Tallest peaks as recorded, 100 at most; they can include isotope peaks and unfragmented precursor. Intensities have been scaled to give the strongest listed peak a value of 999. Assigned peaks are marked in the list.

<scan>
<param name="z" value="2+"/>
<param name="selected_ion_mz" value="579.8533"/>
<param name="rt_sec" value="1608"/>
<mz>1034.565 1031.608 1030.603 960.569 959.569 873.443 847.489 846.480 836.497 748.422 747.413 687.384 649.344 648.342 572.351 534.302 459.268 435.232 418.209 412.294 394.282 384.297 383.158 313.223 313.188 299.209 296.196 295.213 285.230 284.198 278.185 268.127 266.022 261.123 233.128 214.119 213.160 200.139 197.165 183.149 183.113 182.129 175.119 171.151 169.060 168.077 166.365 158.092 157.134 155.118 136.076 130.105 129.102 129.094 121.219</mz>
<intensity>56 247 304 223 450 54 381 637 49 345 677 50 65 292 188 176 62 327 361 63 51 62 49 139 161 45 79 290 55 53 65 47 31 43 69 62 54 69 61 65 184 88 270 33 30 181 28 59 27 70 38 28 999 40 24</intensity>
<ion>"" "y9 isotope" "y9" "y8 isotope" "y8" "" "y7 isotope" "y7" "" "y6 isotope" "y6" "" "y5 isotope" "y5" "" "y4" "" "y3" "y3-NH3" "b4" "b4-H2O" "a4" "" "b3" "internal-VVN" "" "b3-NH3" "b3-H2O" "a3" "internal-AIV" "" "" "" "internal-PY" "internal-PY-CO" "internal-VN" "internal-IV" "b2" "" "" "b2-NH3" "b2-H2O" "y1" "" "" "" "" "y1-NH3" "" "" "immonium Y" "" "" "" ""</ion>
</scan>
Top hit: KAIVVNVPYR - 99%
Modifications: none; Formula: C54H91N15O13; Calculated monoisotopic mass: 1157.6921 Da; Matched intensity: 74%; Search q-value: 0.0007; Protein match: Small ribosomal subunit protein eS7z (RPS7A, Q9C514); Taxon: Arabidopsis thaliana; Measured neutral mass: 1157.692 Da

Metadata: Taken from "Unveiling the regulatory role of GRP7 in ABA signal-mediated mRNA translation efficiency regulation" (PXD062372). Sampled organism(s): Arabidopsis thaliana. The sample: material: seedlings, 3 days old; strain: Col-0; genotype: pACTIN2::FLAG-eL18y transgenic; extract: anti-FLAG immunoprecipitate; method: in-gel digest, nanoLC-MS/MS Q Exactive. Proteins were proteolysed with trypsin. Tandem mass spectra were obtained by HCD.